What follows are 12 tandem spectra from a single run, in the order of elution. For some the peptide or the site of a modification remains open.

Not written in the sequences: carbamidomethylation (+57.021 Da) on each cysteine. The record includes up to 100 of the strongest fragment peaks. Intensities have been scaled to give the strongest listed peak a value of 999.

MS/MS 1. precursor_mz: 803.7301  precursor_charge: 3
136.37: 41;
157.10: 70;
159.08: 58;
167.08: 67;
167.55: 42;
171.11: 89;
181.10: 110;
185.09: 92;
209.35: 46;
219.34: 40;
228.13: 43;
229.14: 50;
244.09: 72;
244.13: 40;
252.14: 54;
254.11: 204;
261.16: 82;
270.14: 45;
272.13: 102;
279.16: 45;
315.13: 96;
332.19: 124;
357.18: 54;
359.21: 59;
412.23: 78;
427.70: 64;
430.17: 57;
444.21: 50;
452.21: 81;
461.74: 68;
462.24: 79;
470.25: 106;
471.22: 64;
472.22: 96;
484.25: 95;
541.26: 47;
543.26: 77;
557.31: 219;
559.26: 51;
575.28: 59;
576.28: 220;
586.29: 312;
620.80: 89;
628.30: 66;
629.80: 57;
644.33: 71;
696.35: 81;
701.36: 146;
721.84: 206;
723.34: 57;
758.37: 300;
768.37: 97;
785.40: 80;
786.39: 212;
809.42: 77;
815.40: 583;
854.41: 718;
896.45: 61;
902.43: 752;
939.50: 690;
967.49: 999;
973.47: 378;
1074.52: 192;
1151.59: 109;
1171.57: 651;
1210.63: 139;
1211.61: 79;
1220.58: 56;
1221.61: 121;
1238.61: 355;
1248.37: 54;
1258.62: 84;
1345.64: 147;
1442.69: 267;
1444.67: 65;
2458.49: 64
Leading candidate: ASPRPSSGNIPSSPTASGGGSPTSPR (confidence 99%)
Source protein: Bridging integrator 2 (BIN2, Q9UBW5) | Residues whose order the peaks leave open: A1-S2, P3-R4, P5-N9, P22-T23, S24-R26
Marked peaks: 157.10 -> int(SP-CO), 159.08 -> b_2, 167.08 -> int(SP-H2O), 185.09 -> int(SP), 228.13 -> a_3, 254.11 -> int(PSS-H2O), 270.14 -> int(PTA), 272.13 -> int(PSS), 279.16 -> y_5 2+, 357.18 -> int(SPTA), 359.21 -> y_3, 412.23 -> b_4, 427.70 -> b_9 2+, 471.22 -> int(PTASGG), 484.25 -> b_10 2+, 541.26 -> int(PSSPTA), 557.31 -> y_5, 586.29 -> y_13 2+, 620.80 -> y_14-H2O 2+, 629.80 -> y_14 2+, 644.33 -> y_6, 701.36 -> y_7, 721.84 -> y_16 2+, 723.34 -> b_8-NH3, 758.37 -> y_8, 815.40 -> y_9, 854.41 -> b_9, 902.43 -> y_10, 939.50 -> a_10, 967.49 -> b_10, 973.47 -> y_11, 1074.52 -> y_12, 1151.59 -> b_12, 1171.57 -> y_13, 1220.58 -> b_13-H2O, 1238.61 -> b_13, 1258.62 -> y_14, 1345.64 -> y_15, 1442.69 -> y_16

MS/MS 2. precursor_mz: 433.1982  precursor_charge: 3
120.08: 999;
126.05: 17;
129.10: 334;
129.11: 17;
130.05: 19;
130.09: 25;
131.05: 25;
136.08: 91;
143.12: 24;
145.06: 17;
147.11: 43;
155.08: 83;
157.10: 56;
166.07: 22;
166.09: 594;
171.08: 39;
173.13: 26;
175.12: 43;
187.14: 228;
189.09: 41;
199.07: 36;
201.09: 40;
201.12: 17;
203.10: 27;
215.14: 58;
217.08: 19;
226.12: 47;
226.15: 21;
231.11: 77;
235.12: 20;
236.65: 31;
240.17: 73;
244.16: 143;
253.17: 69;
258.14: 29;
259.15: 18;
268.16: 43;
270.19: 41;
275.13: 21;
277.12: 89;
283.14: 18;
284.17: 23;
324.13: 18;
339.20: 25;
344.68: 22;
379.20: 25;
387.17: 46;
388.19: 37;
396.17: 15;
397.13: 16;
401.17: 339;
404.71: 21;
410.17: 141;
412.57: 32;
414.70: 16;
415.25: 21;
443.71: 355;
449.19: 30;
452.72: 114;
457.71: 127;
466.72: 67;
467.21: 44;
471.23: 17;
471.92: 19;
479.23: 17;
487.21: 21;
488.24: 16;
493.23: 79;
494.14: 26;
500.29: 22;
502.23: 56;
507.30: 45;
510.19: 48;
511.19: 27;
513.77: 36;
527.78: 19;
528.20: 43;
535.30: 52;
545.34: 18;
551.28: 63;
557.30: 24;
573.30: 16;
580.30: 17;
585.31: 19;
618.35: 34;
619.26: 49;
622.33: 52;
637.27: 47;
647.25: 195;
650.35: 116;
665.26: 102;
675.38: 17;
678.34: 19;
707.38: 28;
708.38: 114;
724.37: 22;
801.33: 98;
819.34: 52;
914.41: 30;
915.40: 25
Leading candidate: ESSSHHPGIAEF (confidence 99%)
Source protein: Fibrinogen alpha chain (FGA, P02671) | Residues whose order the peaks leave open: E1-S2, S3-H5, P7-G8
Marked peaks: 120.08 -> F immonium, 155.08 -> int(PG), 166.09 -> y_1, 189.09 -> a_2, 199.07 -> b_2-H2O, 201.09 -> int(AE), 217.08 -> b_2, 235.12 -> int(HP), 268.16 -> int(PGI), 275.13 -> int(HH), 277.12 -> y_2-H2O, 324.13 -> b_6-H2O 2+, 339.20 -> int(PGIA), 401.17 -> b_8-H2O 2+, 410.17 -> b_8 2+, 449.19 -> int(SSHH), 457.71 -> b_9-H2O 2+, 466.72 -> b_9 2+, 493.23 -> b_10-H2O 2+, 502.23 -> b_10 2+, 510.19 -> b_5-H2O, 528.20 -> b_5, 637.27 -> a_6, 647.25 -> b_6-H2O, 665.26 -> b_6, 801.33 -> b_8-H2O, 819.34 -> b_8, 914.41 -> b_9-H2O

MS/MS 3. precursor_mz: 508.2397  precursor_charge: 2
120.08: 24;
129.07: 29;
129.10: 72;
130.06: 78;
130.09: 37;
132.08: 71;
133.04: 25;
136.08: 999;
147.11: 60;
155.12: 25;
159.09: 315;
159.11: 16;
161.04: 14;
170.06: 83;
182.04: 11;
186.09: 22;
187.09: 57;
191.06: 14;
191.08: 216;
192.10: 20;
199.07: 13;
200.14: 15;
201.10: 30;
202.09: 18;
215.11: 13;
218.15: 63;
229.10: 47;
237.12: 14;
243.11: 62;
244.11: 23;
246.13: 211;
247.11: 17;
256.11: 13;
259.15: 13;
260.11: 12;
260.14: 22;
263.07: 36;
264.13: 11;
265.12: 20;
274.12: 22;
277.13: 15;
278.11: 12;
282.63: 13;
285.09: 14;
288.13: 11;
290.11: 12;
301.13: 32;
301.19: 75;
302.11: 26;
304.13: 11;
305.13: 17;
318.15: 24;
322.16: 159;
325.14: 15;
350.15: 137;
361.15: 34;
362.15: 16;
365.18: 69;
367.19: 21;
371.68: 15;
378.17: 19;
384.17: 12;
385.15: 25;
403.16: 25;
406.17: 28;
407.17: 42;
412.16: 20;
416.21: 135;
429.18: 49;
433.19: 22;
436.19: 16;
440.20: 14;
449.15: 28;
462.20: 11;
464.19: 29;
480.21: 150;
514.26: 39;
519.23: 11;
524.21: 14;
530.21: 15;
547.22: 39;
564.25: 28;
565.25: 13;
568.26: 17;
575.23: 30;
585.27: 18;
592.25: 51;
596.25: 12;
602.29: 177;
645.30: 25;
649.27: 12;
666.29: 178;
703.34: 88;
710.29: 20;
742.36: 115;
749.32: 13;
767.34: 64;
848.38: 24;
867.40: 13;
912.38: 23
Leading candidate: CLPMFGYK (confidence 70%)
Marked peaks: 120.08 -> F immonium, 129.10 -> y_1-H2O, 130.09 -> y_1-NH3, 133.04 -> a_1, 136.08 -> Y immonium, 147.11 -> y_1, 246.13 -> a_2, 256.11 -> b_2-H2O, 274.12 -> b_2, 367.19 -> y_3, 371.68 -> y_6 2+, 433.19 -> int(PMFG), 514.26 -> y_4, 596.25 -> int(PMFGY), 645.30 -> y_5, 742.36 -> y_6

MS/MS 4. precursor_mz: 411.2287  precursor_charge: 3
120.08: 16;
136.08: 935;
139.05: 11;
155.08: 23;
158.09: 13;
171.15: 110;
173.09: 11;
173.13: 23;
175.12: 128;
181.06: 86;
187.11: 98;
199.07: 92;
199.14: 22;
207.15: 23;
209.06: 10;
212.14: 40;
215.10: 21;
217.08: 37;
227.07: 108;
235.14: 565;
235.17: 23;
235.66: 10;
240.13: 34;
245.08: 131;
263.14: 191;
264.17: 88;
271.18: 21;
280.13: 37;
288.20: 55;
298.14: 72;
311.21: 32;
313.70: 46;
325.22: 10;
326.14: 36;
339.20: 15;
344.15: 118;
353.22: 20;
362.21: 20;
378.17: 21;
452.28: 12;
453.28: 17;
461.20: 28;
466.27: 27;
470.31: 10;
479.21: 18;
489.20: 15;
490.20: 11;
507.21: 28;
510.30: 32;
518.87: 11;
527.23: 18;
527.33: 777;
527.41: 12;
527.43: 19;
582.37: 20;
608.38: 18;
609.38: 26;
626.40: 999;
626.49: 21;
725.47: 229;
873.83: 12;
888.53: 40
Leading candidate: EDVYVVGT(-18.01)VLR (confidence 90%)
Source protein: C4b-binding protein alpha chain (C4BPA, P04003) | Residues whose order the peaks leave open: E1-D2, T8-V9
Marked peaks: 136.08 -> Y immonium, 158.09 -> y_1-NH3, 171.15 -> int(VV-CO), 175.12 -> y_1, 187.11 -> int(DV-CO), 199.14 -> int(VV), 215.10 -> int(DV), 217.08 -> a_2, 227.07 -> b_2-H2O, 235.14 -> int(VY-CO), 235.66 -> y_4 2+, 240.13 -> int(VGT(-18.01)), 245.08 -> b_2, 263.14 -> int(VY), 264.17 -> y_5 2+, 271.18 -> y_2-NH3, 288.20 -> y_2, 313.70 -> y_6 2+, 326.14 -> b_3-H2O, 339.20 -> int(VVGT(-18.01)), 344.15 -> b_3, 353.22 -> int(GT(-18.01)VL), 378.17 -> int(DVY), 453.28 -> y_4-NH3, 470.31 -> y_4, 479.21 -> a_4, 489.20 -> b_4-H2O, 507.21 -> b_4, 510.30 -> y_5-NH3, 527.33 -> y_5, 608.38 -> y_6-H2O, 609.38 -> y_6-NH3, 626.40 -> y_6, 725.47 -> y_7, 888.53 -> y_8

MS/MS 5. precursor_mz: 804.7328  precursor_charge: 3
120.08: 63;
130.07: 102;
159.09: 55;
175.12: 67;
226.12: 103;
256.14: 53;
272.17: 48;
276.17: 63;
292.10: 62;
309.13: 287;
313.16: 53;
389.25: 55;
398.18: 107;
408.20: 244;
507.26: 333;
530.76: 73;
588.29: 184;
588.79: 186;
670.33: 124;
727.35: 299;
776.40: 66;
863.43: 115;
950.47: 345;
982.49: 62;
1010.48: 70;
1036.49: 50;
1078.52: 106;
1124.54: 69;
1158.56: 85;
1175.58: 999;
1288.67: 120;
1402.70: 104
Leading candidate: (+43.01)-QHVVYGPWNLPQSSYSHLTR (confidence 90%)
Source protein: Extracellular matrix protein 1 (ECM1, Q16610) | Residues whose order the peaks leave open: Q1-H2, P7-W8, Y15-H17
Marked peaks: 159.09 -> W immonium, 175.12 -> y_1, 226.12 -> int(PQ), 276.17 -> y_2, 292.10 -> b_2-NH3, 309.13 -> b_2, 389.25 -> y_3, 398.18 -> int(PWN), 408.20 -> b_3, 507.26 -> b_4, 530.76 -> y_9-H2O 2+, 588.29 -> y_10 2+, 588.79 -> y_10 2+ 13C, 670.33 -> b_5, 727.35 -> b_6, 776.40 -> y_6, 863.43 -> y_7, 950.47 -> y_8, 982.49 -> a_8, 1010.48 -> b_8, 1078.52 -> y_9, 1158.56 -> y_10-NH3, 1175.58 -> y_10, 1288.67 -> y_11, 1402.70 -> y_12

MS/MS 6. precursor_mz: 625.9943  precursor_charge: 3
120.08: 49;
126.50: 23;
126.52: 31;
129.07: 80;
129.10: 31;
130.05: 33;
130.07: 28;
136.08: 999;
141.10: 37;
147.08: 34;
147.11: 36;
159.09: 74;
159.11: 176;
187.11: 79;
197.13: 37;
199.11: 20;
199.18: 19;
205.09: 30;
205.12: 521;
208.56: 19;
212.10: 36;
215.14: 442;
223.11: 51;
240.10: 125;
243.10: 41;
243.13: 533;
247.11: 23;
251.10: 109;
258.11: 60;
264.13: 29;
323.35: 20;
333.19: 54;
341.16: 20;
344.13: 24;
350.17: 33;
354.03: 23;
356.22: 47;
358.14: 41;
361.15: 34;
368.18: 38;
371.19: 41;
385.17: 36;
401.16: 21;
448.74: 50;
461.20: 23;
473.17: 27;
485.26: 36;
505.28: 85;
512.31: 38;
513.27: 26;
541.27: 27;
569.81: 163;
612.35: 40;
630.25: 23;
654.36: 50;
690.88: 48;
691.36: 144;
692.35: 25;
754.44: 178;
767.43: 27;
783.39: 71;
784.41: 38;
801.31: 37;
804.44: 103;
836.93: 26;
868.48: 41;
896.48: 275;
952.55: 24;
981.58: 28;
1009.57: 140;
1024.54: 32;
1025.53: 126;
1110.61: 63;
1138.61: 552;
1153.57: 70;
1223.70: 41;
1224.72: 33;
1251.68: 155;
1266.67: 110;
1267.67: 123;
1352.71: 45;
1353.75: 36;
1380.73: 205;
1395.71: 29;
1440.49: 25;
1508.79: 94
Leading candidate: LELELRPTGEIEQYSV (confidence 99%)
Source protein: Apolipoprotein B-100 (APOB, P04114) | Residues whose order the peaks leave open: L1-E2, L5-R6, P7-T8, S15-V16
Marked peaks: 136.08 -> Y immonium, 187.11 -> y_2-H2O, 199.11 -> int(PT), 205.12 -> y_2, 215.14 -> a_2, 223.11 -> int(YS-CO), 240.10 -> int(EQ-H2O), 243.13 -> b_2, 251.10 -> int(YS), 258.11 -> int(EQ), 350.17 -> y_3-H2O, 356.22 -> b_3, 368.18 -> y_3, 371.19 -> int(IEQ), 385.17 -> int(PTGE), 485.26 -> b_4, 505.28 -> b_9 2+, 569.81 -> b_10 2+, 690.88 -> b_12 2+, 754.44 -> b_6, 952.55 -> b_8, 1009.57 -> b_9, 1110.61 -> a_10, 1138.61 -> b_10, 1223.70 -> a_11, 1251.68 -> b_11, 1380.73 -> b_12, 1508.79 -> b_13

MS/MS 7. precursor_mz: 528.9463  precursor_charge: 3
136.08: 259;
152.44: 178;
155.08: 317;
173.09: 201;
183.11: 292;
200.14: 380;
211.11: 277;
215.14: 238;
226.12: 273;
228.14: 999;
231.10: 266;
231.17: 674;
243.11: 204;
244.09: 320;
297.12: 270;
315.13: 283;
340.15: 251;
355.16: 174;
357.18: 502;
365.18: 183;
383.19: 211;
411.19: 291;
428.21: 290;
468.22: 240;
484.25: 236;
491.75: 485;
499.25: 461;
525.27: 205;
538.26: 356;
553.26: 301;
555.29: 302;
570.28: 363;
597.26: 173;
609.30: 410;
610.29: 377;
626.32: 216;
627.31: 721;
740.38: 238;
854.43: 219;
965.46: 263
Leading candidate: LNEAAAGLNQAATELV (confidence 99%)
Source protein: Talin-1 (TLN1, Q9Y490) | Residues whose order the peaks leave open: L1-N2, Q10-E14, L15-V16
Marked peaks: 155.08 -> int(AT-H2O), 173.09 -> int(AT), 200.14 -> a_2, 211.11 -> b_2-NH3, 228.14 -> b_2, 231.10 -> int(TE), 231.17 -> y_2, 243.11 -> int(NQ), 244.09 -> int(NE), 315.13 -> int(NEA), 340.15 -> b_3-NH3, 357.18 -> b_3, 411.19 -> b_4-NH3, 428.21 -> b_4, 499.25 -> b_5, 553.26 -> b_6-NH3, 570.28 -> b_6, 609.30 -> b_7-H2O, 610.29 -> b_7-NH3, 627.31 -> b_7, 740.38 -> b_8, 854.43 -> b_9, 965.46 -> b_10-NH3

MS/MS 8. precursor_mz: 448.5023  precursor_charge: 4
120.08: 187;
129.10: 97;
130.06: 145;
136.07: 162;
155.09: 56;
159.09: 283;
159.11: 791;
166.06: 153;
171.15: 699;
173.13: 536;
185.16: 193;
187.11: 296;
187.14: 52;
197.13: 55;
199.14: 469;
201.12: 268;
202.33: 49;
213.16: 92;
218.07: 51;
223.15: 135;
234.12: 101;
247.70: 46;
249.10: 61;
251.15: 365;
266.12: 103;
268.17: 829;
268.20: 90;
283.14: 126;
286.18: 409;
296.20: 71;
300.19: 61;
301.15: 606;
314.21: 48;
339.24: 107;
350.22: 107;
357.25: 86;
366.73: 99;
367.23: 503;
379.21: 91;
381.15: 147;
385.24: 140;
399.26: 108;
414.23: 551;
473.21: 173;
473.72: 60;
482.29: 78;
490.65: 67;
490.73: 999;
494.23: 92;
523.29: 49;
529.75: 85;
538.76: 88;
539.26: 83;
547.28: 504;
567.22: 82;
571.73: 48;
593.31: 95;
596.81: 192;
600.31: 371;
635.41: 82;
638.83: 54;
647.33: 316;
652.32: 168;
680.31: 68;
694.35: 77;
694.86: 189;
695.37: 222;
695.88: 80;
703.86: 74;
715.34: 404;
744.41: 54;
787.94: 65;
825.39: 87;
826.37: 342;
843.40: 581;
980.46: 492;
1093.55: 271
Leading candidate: VVSVLTVLHQDWLN(-17.03)GK (confidence 65%)
Marked peaks: 129.10 -> y_1-H2O, 159.09 -> W immonium, 171.15 -> a_2, 173.13 -> int(TV-CO), 185.16 -> int(VL-CO), 187.11 -> y_2-NH3, 199.14 -> b_2, 201.12 -> int(TV), 213.16 -> int(VL), 223.15 -> int(LH-CO), 251.15 -> int(LH), 266.12 -> int(HQ), 268.17 -> b_3-H2O, 283.14 -> y_3-H2O, 286.18 -> b_3, 296.20 -> int(VLT-H2O), 300.19 -> int(SVL), 301.15 -> y_3, 314.21 -> int(VLT), 350.22 -> int(VLH), 357.25 -> a_4, 367.23 -> b_4-H2O, 379.21 -> int(LHQ), 381.15 -> int(HQD), 385.24 -> b_4, 399.26 -> int(VSVL), 414.23 -> y_4, 490.73 -> y_8 2+, 494.23 -> int(LHQD), 538.76 -> y_9-NH3 2+, 547.28 -> y_9 2+, 596.81 -> y_10 2+, 600.31 -> y_5, 638.83 -> y_11-NH3 2+, 647.33 -> y_11 2+, 694.86 -> y_12-H2O 2+, 695.37 -> y_12-NH3 2+, 715.34 -> y_6, 744.41 -> y_13-H2O 2+, 825.39 -> y_7-H2O, 826.37 -> y_7-NH3, 843.40 -> y_7, 980.46 -> y_8, 1093.55 -> y_9

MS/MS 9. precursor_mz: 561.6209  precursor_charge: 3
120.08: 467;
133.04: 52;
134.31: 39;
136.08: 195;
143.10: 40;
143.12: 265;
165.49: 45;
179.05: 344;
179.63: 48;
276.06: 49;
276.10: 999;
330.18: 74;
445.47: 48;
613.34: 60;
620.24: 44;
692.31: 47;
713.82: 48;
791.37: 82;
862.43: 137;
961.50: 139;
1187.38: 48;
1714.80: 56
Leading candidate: GLYGIKDDVFLSVPC (confidence 90%)
Source protein: L-lactate dehydrogenase A chain (LDHA, P00338) | Residues whose order the peaks leave open: G1-D8, F10-V13
Marked peaks: 120.08 -> F immonium, 133.04 -> C(cam) immonium, 136.08 -> Y immonium, 143.12 -> a_2, 179.05 -> y_1, 276.10 -> y_2, 862.43 -> b_8, 961.50 -> b_9

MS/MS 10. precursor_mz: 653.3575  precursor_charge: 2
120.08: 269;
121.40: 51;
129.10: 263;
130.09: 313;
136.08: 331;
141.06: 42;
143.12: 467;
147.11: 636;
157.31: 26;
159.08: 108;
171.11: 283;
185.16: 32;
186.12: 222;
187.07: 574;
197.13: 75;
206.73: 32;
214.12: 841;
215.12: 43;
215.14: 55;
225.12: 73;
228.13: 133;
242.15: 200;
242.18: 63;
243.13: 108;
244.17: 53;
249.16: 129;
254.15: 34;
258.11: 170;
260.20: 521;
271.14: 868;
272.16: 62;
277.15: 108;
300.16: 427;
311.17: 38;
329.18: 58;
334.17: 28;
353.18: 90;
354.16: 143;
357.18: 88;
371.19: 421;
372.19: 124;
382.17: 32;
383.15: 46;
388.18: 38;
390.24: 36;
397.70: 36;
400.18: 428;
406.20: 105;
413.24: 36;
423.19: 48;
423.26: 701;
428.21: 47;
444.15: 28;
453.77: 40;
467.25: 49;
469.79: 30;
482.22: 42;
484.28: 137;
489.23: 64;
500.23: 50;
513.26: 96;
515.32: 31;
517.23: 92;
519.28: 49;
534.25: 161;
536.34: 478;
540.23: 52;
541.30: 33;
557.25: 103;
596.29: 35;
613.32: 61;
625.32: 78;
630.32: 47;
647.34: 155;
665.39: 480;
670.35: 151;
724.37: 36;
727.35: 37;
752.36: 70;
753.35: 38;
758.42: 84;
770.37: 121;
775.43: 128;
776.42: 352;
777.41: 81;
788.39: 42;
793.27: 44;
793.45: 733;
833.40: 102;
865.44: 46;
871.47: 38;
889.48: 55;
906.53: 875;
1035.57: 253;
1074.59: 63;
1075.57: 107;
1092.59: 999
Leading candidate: (+43.01)-GLGELQELYLK (confidence 70%)
Marked peaks: 129.10 -> y_1-H2O, 130.09 -> y_1-NH3, 136.08 -> Y immonium, 143.12 -> int(LG-CO), 147.11 -> y_1, 159.08 -> int(GE-CO), 171.11 -> int(LG), 186.12 -> a_2, 187.07 -> int(GE), 214.12 -> b_2, 215.14 -> int(EL-CO), 225.12 -> int(EL-H2O), 242.15 -> int(LQ), 243.13 -> int(EL), 249.16 -> int(LY-CO), 258.11 -> int(QE), 260.20 -> y_2, 271.14 -> b_3, 277.15 -> int(LY), 300.16 -> int(LGE), 353.18 -> int(ELQ-H2O), 371.19 -> int(ELQ), 372.19 -> a_4, 382.17 -> b_4-H2O, 390.24 -> int(LYL), 400.18 -> b_4, 406.20 -> int(ELY), 413.24 -> int(LGEL), 423.26 -> y_3, 453.77 -> y_7 2+, 484.28 -> int(LQEL), 513.26 -> b_5, 519.28 -> int(ELYL), 534.25 -> int(QELY), 536.34 -> y_4, 665.39 -> y_5, 770.37 -> b_7, 775.43 -> y_6-H2O, 776.42 -> y_6-NH3, 793.45 -> y_6, 865.44 -> b_8-H2O, 906.53 -> y_7, 1035.57 -> y_8, 1075.57 -> y_9-NH3, 1092.59 -> y_9

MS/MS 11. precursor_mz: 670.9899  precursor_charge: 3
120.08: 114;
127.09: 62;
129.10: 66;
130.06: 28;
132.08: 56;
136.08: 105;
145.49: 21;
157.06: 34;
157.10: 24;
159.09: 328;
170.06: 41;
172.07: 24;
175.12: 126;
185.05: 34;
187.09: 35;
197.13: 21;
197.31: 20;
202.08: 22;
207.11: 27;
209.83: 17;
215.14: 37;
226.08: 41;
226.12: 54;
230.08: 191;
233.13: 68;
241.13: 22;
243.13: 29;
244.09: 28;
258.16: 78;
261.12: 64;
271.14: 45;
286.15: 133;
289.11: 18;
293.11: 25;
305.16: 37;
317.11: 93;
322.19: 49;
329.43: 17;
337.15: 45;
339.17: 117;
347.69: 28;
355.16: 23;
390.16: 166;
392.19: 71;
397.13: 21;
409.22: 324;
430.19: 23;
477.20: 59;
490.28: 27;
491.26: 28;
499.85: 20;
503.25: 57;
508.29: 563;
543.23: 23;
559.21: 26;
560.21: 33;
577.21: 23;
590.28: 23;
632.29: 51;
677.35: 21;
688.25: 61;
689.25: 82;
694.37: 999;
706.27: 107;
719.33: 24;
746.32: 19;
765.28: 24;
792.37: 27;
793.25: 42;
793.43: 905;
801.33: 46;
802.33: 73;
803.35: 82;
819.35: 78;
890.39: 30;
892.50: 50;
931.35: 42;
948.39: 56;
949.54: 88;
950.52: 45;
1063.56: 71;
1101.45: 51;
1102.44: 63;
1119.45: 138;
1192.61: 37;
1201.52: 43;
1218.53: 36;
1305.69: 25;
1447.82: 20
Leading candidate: N(+0.98)NSPYEIENGVVWVSFR (confidence 55%); alternatively NN(+0.98)SPYEIENGVVWVSFR (confidence 45%)
Source protein: Fibrinogen alpha chain (FGA, P02671)
Marked peaks, taking the likeliest candidate: 120.08 -> F immonium, 129.10 -> int(GV-CO), 136.08 -> Y immonium, 157.10 -> int(GV), 159.09 -> W immonium, 172.07 -> int(NG), 175.12 -> y_1, 202.08 -> a_2, 215.14 -> int(EI-CO), 226.08 -> int(EN-H2O), 230.08 -> b_2, 233.13 -> int(PY-CO), 243.13 -> int(EI), 244.09 -> int(EN), 258.16 -> int(VW-CO), 261.12 -> int(PY), 271.14 -> int(NGV), 286.15 -> int(VW), 289.11 -> a_3, 293.11 -> int(YE), 305.16 -> y_2-NH3, 317.11 -> b_3, 322.19 -> y_2, 339.17 -> y_5-NH3 2+, 347.69 -> y_5 2+, 390.16 -> int(PYE), 392.19 -> y_3-NH3, 397.13 -> b_4-NH3, 409.22 -> y_3, 477.20 -> int(SPYE), 490.28 -> y_4-H2O, 491.26 -> y_4-NH3, 503.25 -> int(PYEI), 508.29 -> y_4, 559.21 -> b_5-H2O, 632.29 -> int(PYEIE), 677.35 -> y_5-NH3, 688.25 -> b_6-H2O, 689.25 -> b_6-NH3, 694.37 -> y_5, 706.27 -> b_6, 793.43 -> y_6, 801.33 -> b_7-H2O, 802.33 -> b_7-NH3, 819.35 -> b_7, 892.50 -> y_7, 948.39 -> b_8, 1063.56 -> y_9, 1101.45 -> b_10-H2O, 1102.44 -> b_10-NH3, 1119.45 -> b_10, 1192.61 -> y_10, 1218.53 -> b_11, 1305.69 -> y_11

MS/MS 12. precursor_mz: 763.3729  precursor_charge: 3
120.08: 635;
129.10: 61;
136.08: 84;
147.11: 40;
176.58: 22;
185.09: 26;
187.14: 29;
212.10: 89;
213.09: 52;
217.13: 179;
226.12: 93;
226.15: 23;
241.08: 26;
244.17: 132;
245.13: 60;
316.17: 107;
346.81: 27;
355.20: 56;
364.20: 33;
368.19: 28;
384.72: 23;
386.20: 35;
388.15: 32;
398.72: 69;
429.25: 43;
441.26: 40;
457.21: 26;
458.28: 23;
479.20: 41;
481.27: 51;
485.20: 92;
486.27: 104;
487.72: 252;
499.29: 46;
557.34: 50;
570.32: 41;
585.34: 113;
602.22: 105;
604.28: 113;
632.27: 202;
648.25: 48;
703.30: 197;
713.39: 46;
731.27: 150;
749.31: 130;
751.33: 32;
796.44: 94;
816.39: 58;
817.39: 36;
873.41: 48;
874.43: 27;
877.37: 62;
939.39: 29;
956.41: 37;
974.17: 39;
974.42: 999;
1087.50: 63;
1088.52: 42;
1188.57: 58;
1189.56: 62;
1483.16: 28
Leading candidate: (-18.01)-EEFPFALGVQTLPQTCDEPK (confidence 35%)
Marked peaks: 120.08 -> F immonium, 129.10 -> y_1-H2O, 147.11 -> y_1, 213.09 -> a_2, 217.13 -> int(FP-CO), 226.12 -> int(PQ), 241.08 -> b_2, 244.17 -> y_2, 245.13 -> int(FP), 316.17 -> int(PFA), 355.20 -> y_3-H2O, 386.20 -> int(GVQT), 388.15 -> b_3, 429.25 -> int(PFAL), 457.21 -> a_4, 479.20 -> y_8-NH3 2+, 485.20 -> b_4, 486.27 -> int(PFALG), 487.72 -> y_8 2+, 585.34 -> int(PFALGV), 602.22 -> int(PQTCD), 604.28 -> a_5, 632.27 -> b_5, 703.30 -> b_6, 731.27 -> int(PQTCDE), 749.31 -> y_6, 816.39 -> b_7, 873.41 -> b_8, 877.37 -> y_7, 956.41 -> y_8-H2O, 974.42 -> y_8, 1087.50 -> y_9, 1188.57 -> y_10, 1189.56 -> y_10 13C

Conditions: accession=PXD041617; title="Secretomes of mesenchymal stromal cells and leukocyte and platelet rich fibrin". Sample origin: Homo sapiens. The study compares the secreted proteome of human bone marrow mesenchymal stromal cells with that of leukocyte- and platelet-rich fibrin, an established growth-factor therapy, in the context of wound healing and regeneration. Conditioned media from three donors per group were analysed by label-free quantitative proteomics, with an additional pooled sample per group. Sample conditions: material: L-PRF conditioned medium; extract: conditioned medium, 3 kDa ultrafiltration. Digest: trypsin. Fragment spectra were generated by HCD and measured on LTQ Orbitrap Elite.